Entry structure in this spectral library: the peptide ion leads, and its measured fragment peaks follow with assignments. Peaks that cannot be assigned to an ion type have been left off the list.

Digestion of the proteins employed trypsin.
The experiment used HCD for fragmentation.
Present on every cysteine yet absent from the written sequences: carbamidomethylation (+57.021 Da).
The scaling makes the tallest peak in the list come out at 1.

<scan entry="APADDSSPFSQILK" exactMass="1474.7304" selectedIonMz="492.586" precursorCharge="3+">
<data>
<ion MZ="120.081" intensity="1.00" label="imm(F)"/>
<ion MZ="588.372" intensity="0.60" label="y5"/>
<ion MZ="399.151" intensity="0.45" label="PADD internal"/>
<ion MZ="735.440" intensity="0.39" label="y6"/>
<ion MZ="216.098" intensity="0.38" label="SQ internal"/>
<ion MZ="416.750" intensity="0.38" label="y7++"/>
<ion MZ="284.124" intensity="0.36" label="PAD internal"/>
<ion MZ="147.113" intensity="0.35" label="y1"/>
<ion MZ="832.492" intensity="0.31" label="y7"/>
<ion MZ="217.134" intensity="0.28" label="PF-CO internal"/>
<ion MZ="141.102" intensity="0.28" label="a2"/>
<ion MZ="169.097" intensity="0.27" label="b2"/>
<ion MZ="626.241" intensity="0.25" label="b7-H2O"/>
<ion MZ="260.197" intensity="0.23" label="y2"/>
<ion MZ="329.182" intensity="0.23" label="SQI internal"/>
<ion MZ="185.092" intensity="0.20" label="SP internal"/>
<ion MZ="539.210" intensity="0.19" label="b6-H2O"/>
<ion MZ="129.103" intensity="0.19" label="y1-H2O"/>
<ion MZ="460.219" intensity="0.19" label="PFSQ internal"/>
<ion MZ="644.252" intensity="0.19" label="b7"/>
<ion MZ="130.087" intensity="0.18" label="y1-NH3"/>
<ion MZ="373.281" intensity="0.16" label="y3"/>
<ion MZ="573.303" intensity="0.15" label="PFSQI internal"/>
<ion MZ="245.129" intensity="0.15" label="PF internal"/>
<ion MZ="470.188" intensity="0.14" label="b5"/>
<ion MZ="363.167" intensity="0.11" label="FSQ internal"/>
<ion MZ="355.161" intensity="0.11" label="b4"/>
<ion MZ="557.219" intensity="0.11" label="b6"/>
<ion MZ="332.160" intensity="0.07" label="SPF internal"/>
<ion MZ="476.252" intensity="0.07" label="FSQI internal"/>
<ion MZ="486.183" intensity="0.07" label="PADDS internal"/>
<ion MZ="501.339" intensity="0.07" label="y4"/>
<ion MZ="345.155" intensity="0.05" label="FSQ-H2O internal"/>
</data>
</scan>
Match confidence: 99%

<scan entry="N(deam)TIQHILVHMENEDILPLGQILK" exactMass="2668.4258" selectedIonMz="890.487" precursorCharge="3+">
<data>
<ion MZ="768.498" intensity="1.00" label="y7"/>
<ion MZ="838.393" intensity="0.61" label="b14++"/>
<ion MZ="881.586" intensity="0.31" label="y8"/>
<ion MZ="396.225" intensity="0.29" label="PLGQ internal"/>
<ion MZ="920.523" intensity="0.28" label="b8"/>
<ion MZ="708.369" intensity="0.25" label="b6"/>
<ion MZ="529.295" intensity="0.22" label="b9++"/>
<ion MZ="821.460" intensity="0.21" label="b7"/>
<ion MZ="894.936" intensity="0.17" label="b15++"/>
<ion MZ="509.309" intensity="0.17" label="PLGQI internal"/>
<ion MZ="829.880" intensity="0.16" label="b14-NH3++"/>
<ion MZ="780.877" intensity="0.16" label="b13++"/>
<ion MZ="595.283" intensity="0.15" label="b5"/>
<ion MZ="951.474" intensity="0.14" label="b16++"/>
<ion MZ="260.197" intensity="0.14" label="y2"/>
<ion MZ="1109.703" intensity="0.13" label="y10"/>
<ion MZ="312.156" intensity="0.12" label="b3-H2O"/>
<ion MZ="558.363" intensity="0.12" label="y5"/>
<ion MZ="622.389" intensity="0.11" label="PLGQIL internal"/>
<ion MZ="1352.775" intensity="0.11" label="y12"/>
<ion MZ="994.670" intensity="0.11" label="y9"/>
<ion MZ="659.336" intensity="0.10" label="b11++"/>
<ion MZ="875.466" intensity="0.09" label="y15++"/>
<ion MZ="299.172" intensity="0.09" label="LGQ internal"/>
<ion MZ="1481.841" intensity="0.09" label="y13"/>
<ion MZ="211.145" intensity="0.09" label="LP internal"/>
<ion MZ="217.082" intensity="0.09" label="b2"/>
<ion MZ="183.149" intensity="0.08" label="LP-CO internal"/>
<ion MZ="1106.609" intensity="0.08" label="y19++"/>
<ion MZ="716.356" intensity="0.08" label="b12++"/>
<ion MZ="187.144" intensity="0.07" label="y3++"/>
<ion MZ="1239.747" intensity="0.07" label="y11 isotope"/>
<ion MZ="1901.945" intensity="0.07" label="b16"/>
<ion MZ="330.165" intensity="0.07" label="b3"/>
<ion MZ="886.424" intensity="0.07" label="b15-NH3++"/>
<ion MZ="242.150" intensity="0.06" label="IQ internal"/>
<ion MZ="567.290" intensity="0.06" label="a5"/>
<ion MZ="1057.577" intensity="0.06" label="b9"/>
<ion MZ="671.443" intensity="0.05" label="y6"/>
<ion MZ="268.166" intensity="0.05" label="PLG internal"/>
<ion MZ="384.753" intensity="0.05" label="y7++"/>
<ion MZ="1238.743" intensity="0.05" label="y11"/>
<ion MZ="942.965" intensity="0.05" label="b16-NH3++"/>
<ion MZ="379.208" intensity="0.05" label="IQH internal"/>
<ion MZ="373.282" intensity="0.05" label="y3"/>
<ion MZ="1675.782" intensity="0.05" label="b14"/>
<ion MZ="186.088" intensity="0.04" label="GQ internal"/>
</data>
</scan>
Match confidence: 98%

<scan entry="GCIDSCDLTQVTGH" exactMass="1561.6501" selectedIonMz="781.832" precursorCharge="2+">
<data>
<ion MZ="218.060" intensity="1.00" label="b2"/>
<ion MZ="314.146" intensity="0.40" label="y3"/>
<ion MZ="156.077" intensity="0.37" label="y1"/>
<ion MZ="1232.524" intensity="0.34" label="y11"/>
<ion MZ="642.324" intensity="0.25" label="y6"/>
<ion MZ="413.215" intensity="0.23" label="y4"/>
<ion MZ="110.072" intensity="0.21" label="imm(H)"/>
<ion MZ="213.099" intensity="0.21" label="y2"/>
<ion MZ="1117.495" intensity="0.21" label="y10"/>
<ion MZ="133.043" intensity="0.19" label="imm(C(cam))"/>
<ion MZ="190.065" intensity="0.19" label="a2"/>
<ion MZ="755.403" intensity="0.13" label="y7"/>
<ion MZ="870.438" intensity="0.12" label="y8"/>
<ion MZ="1030.460" intensity="0.12" label="y9"/>
<ion MZ="524.249" intensity="0.12" label="y5-NH3"/>
<ion MZ="541.275" intensity="0.12" label="y5"/>
<ion MZ="363.099" intensity="0.10" label="DSC internal"/>
<ion MZ="229.119" intensity="0.09" label="ID internal"/>
<ion MZ="201.124" intensity="0.08" label="VT internal"/>
<ion MZ="195.089" intensity="0.08" label="y2-H2O"/>
<ion MZ="331.144" intensity="0.08" label="b3"/>
<ion MZ="1215.507" intensity="0.07" label="y11-NH3"/>
<ion MZ="389.150" intensity="0.07" label="CID internal"/>
<ion MZ="1345.611" intensity="0.07" label="y12"/>
<ion MZ="446.172" intensity="0.06" label="b4"/>
<ion MZ="1214.508" intensity="0.06" label="y11-H2O"/>
<ion MZ="523.262" intensity="0.06" label="y5-H2O"/>
</data>
</scan>
Match confidence: 99%

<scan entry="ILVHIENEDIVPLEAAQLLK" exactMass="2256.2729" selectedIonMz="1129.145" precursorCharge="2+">
<data>
<ion MZ="982.596" intensity="1.00" label="y9"/>
<ion MZ="1275.702" intensity="0.88" label="b11"/>
<ion MZ="463.304" intensity="0.84" label="b4"/>
<ion MZ="1176.630" intensity="0.40" label="b10"/>
<ion MZ="340.186" intensity="0.38" label="PLE internal"/>
<ion MZ="1682.899" intensity="0.36" label="y15 isotope"/>
<ion MZ="1063.541" intensity="0.35" label="b9"/>
<ion MZ="576.389" intensity="0.34" label="b5"/>
<ion MZ="1081.666" intensity="0.31" label="y10"/>
<ion MZ="411.224" intensity="0.29" label="PLEA internal"/>
<ion MZ="435.309" intensity="0.28" label="a4"/>
<ion MZ="610.322" intensity="0.28" label="PLEAAQ internal"/>
<ion MZ="966.525" intensity="0.28" label="y17++"/>
<ion MZ="1795.991" intensity="0.26" label="y16 isotope"/>
<ion MZ="948.515" intensity="0.25" label="b8"/>
<ion MZ="350.218" intensity="0.25" label="LVH internal"/>
<ion MZ="1681.904" intensity="0.23" label="y15"/>
<ion MZ="548.393" intensity="0.20" label="a5"/>
<ion MZ="251.149" intensity="0.20" label="HI internal"/>
<ion MZ="705.435" intensity="0.20" label="b6"/>
<ion MZ="1794.980" intensity="0.19" label="y16"/>
<ion MZ="1309.774" intensity="0.19" label="y12"/>
<ion MZ="1552.865" intensity="0.18" label="y14"/>
<ion MZ="211.144" intensity="0.17" label="PL internal"/>
<ion MZ="484.312" intensity="0.15" label="y4-NH3"/>
<ion MZ="501.339" intensity="0.15" label="y4"/>
<ion MZ="482.262" intensity="0.14" label="PLEAA internal"/>
<ion MZ="227.176" intensity="0.14" label="b2"/>
<ion MZ="819.466" intensity="0.13" label="b7"/>
<ion MZ="572.373" intensity="0.13" label="y5"/>
<ion MZ="643.415" intensity="0.13" label="y6"/>
<ion MZ="223.156" intensity="0.12" label="HI-CO internal"/>
<ion MZ="373.281" intensity="0.10" label="y3"/>
<ion MZ="183.149" intensity="0.10" label="PL-CO internal"/>
<ion MZ="260.197" intensity="0.09" label="y2"/>
<ion MZ="271.140" intensity="0.08" label="AAQ internal"/>
<ion MZ="199.181" intensity="0.06" label="a2"/>
</data>
</scan>
Match confidence: 99%